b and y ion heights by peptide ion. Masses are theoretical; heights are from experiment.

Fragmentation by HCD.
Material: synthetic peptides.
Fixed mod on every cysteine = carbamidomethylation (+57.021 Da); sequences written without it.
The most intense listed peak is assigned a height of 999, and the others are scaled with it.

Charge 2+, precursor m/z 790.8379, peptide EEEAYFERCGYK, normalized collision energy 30
147.113 350 y1
259.092 390 b2
310.176 130 y2
367.198 90 y3
388.135 330 b3
459.172 220 b4
480.224 40 y7++
527.228 160 y4
561.755 180 y8++
597.274 519 y9++
622.235 70 b5
636.253 10 b10++
661.795 729 y10++
683.329 330 y5
726.317 350 y11++
769.304 20 b6
812.372 400 y6
959.440 999 y7
1054.448 90 b8
1122.504 759 y8
1193.541 490 y9
1214.478 20 b9
1271.500 140 b10
1322.583 290 y10
1434.563 230 b11
1451.626 20 y11

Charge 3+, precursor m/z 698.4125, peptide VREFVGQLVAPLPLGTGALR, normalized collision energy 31
175.119 50 y1
344.692 10 b6++
392.737 539 y8++
408.722 170 b7++
449.279 40 y9++
465.264 300 b8++
497.806 60 y10++
514.798 70 b9++
517.309 40 y5
532.288 30 b4
533.324 50 y11++
550.317 30 b10++
574.331 280 y6
598.843 20 b11++
631.356 90 b5
687.415 120 y7
784.468 999 y8
816.436 519 b7
897.552 60 y9
929.520 509 b8
994.604 969 y10
1028.589 180 b9
1065.641 270 y11
1099.626 300 b10
1164.710 50 y12
1309.763 50 b12

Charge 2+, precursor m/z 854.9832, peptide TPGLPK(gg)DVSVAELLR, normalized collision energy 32
175.119 40 y1
199.108 70 b2
256.129 240 b3
288.203 10 y2
369.213 100 b4
401.287 40 y3
530.330 20 y4
601.367 50 y5
622.354 20 y10++
670.880 999 y11++
700.435 20 y6
708.404 10 b6
727.422 60 y12++
755.933 10 y13++
787.467 110 y7
804.459 110 y14++
823.431 10 b7
886.536 120 y8
1001.563 180 y9
1243.700 60 y10
1340.753 589 y11
1453.837 10 y12
1510.859 60 y13

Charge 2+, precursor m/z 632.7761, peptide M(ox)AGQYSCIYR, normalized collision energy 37
175.119 370 y1
219.080 599 b2
276.101 140 b3
338.182 280 y2
404.160 60 b4
451.266 140 y3
611.297 290 y4
698.329 999 y5
861.392 889 y6
989.451 310 y7
1046.472 859 y8
1117.510 240 y9

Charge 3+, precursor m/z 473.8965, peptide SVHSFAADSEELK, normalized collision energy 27
147.113 140 y1
187.108 10 b2
260.197 240 y2
279.637 20 b5++
303.161 100 y5++
315.156 100 b6++
324.167 120 b3
350.674 70 b7++
360.674 60 y6++
389.239 130 y3
396.193 40 y7++
408.188 70 b8++
411.199 110 b4
451.704 20 b9++
518.282 250 y4
558.267 200 b5
605.314 779 y5
617.291 20 y11++
629.304 789 b6
700.341 180 b7
720.341 999 y6
791.378 340 y7
815.368 90 b8
862.415 30 y8
902.400 10 b9
1160.485 10 b11

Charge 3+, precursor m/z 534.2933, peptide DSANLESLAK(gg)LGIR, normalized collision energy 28
175.119 190 y1
203.066 420 b2
229.658 20 y4++
274.103 60 b3
288.203 120 y2
345.224 999 y3
350.727 280 y5++
386.245 300 y6++
388.146 100 b4
442.787 110 y7++
458.309 759 y4
486.303 200 y8++
501.230 100 b5
550.825 270 y9++
572.286 130 b10++
607.367 360 y10++
664.388 340 y11++
699.907 490 y12++
743.423 110 y13++
771.484 470 y6
884.568 100 y7
901.426 40 b9
971.600 280 y8
1100.642 110 y9
1143.564 30 b10
1213.726 20 y10

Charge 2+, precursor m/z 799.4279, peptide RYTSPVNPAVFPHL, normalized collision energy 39
269.161 999 y2
320.172 10 b2
366.214 569 y3
409.711 220 b7++
421.219 30 b3
458.238 280 b8++
493.756 100 b9++
508.251 120 b4
513.282 60 y4
543.291 20 b10++
612.350 10 y5
704.373 170 b6
818.416 749 b7
915.468 30 b8
986.505 310 b9
1085.574 250 b10
1232.642 200 b11

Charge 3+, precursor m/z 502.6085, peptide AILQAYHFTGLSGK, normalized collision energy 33
147.113 140 y1
185.128 549 b2
204.134 260 y2
291.166 340 y3
298.213 40 b3
404.250 40 y4
423.727 420 y8++
461.272 170 y5
505.259 160 y9++
540.777 440 y10++
562.320 320 y6
604.807 280 y11++
661.349 999 y12++
709.388 509 y7
717.891 40 y13++
846.447 380 y8
1009.510 220 y9
1080.547 360 y10
1208.606 10 y11

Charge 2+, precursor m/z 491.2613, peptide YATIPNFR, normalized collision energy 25
175.119 10 y1
235.108 230 b2
267.145 60 y4++
336.155 190 b3
436.230 10 y3
449.239 20 b4
533.283 999 y4
646.367 130 y5
747.415 529 y6
818.452 100 y7

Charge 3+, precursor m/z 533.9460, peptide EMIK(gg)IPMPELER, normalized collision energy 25
175.119 20 y1
261.090 60 b2
322.174 410 y5++
374.174 10 b3
417.246 50 y3
436.221 200 y7++
479.248 20 b7++
492.763 30 y8++
546.288 50 y4
613.832 60 y9++
616.312 20 b4
643.341 999 y5
670.374 90 y10++
729.396 50 b5
774.381 60 y6
871.434 320 y7
957.490 30 b7
984.518 20 y8